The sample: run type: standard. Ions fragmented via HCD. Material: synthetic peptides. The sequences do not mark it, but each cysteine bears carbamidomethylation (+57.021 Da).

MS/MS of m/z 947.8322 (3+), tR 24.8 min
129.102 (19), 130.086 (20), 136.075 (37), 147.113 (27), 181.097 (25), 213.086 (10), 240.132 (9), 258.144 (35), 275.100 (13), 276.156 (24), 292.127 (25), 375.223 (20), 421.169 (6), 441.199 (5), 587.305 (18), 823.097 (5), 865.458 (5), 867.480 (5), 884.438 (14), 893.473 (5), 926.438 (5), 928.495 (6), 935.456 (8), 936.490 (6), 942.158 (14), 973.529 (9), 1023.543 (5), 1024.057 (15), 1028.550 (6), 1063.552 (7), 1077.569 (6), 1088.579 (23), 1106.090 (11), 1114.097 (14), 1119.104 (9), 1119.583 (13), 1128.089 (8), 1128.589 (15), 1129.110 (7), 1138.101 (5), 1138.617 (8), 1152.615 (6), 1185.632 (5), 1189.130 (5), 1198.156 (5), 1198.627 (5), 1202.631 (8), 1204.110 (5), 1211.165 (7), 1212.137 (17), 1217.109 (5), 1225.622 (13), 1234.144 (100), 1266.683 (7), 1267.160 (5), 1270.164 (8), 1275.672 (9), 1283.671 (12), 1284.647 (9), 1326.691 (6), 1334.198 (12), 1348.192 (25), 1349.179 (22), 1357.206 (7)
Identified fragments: 147.113 y1; 276.156 y2; 375.223 y3; 587.305 y5; 1211.165 y24 2+; 1275.672 y25 2+; 893.473 y26 3+; 292.127 b2; 421.169 b3; 935.456 b8; 928.495 b18 2+; 1077.569 b21 2+; 1128.089 b22 2+; 1234.144 b24 2+; 1283.671 b25 2+; 1348.192 b26 2+; 129.102 y1-H2O; 130.086 y1-NH3; 258.144 y2-H2O; 1023.543 y20-NH3 2+; 1202.631 y24-NH3 2+; 1266.683 y25-H2O 2+; 1267.160 y25-NH3 2+; 275.100 b2-NH3; 1119.104 b22-H2O 2+; 1119.583 b22-NH3 2+; 1225.622 b24-NH3 2+; 942.158 p-NH3 3+; 213.086 internal-PD; 441.199 internal-PDVE; 136.075 Imm-Y; 1128.589 b22 2+ isotope
First choice: YQETGSIRPGAIGGSKPRQVATPDVEK
P(correct): 0.90
Theoretical neutral mass: 2840.4781 Da | Matched intensity: 64% | Bond coverage: 10 of 26 | Neutral mass: 2840.475 Da